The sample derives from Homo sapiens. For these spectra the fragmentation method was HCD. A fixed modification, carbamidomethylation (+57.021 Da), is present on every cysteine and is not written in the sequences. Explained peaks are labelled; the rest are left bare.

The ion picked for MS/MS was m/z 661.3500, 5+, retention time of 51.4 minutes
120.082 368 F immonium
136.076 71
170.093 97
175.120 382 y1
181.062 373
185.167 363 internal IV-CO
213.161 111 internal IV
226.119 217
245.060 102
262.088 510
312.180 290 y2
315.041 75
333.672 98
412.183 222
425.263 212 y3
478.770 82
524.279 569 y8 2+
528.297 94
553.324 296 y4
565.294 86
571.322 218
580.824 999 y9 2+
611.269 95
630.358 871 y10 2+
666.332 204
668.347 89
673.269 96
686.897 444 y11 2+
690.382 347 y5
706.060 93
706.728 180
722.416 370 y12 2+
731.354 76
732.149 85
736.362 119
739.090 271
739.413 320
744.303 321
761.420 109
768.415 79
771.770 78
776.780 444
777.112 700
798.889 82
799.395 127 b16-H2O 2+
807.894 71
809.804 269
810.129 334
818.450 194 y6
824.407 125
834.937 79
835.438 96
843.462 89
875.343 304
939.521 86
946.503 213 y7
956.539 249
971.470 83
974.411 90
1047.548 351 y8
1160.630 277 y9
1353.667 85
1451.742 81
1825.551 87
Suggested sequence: EVSLSQALEDVSRGGSPFAIVITQQHQIHR
Posterior probability: 0.90
Chemical formula: C143H232N44O46; Precursor error: -0.9 ppm; Explained intensity: 46%; Bonds covered: 12 of 29; Protein's organism: Homo sapiens; Residues the ladder does not order: E1-F18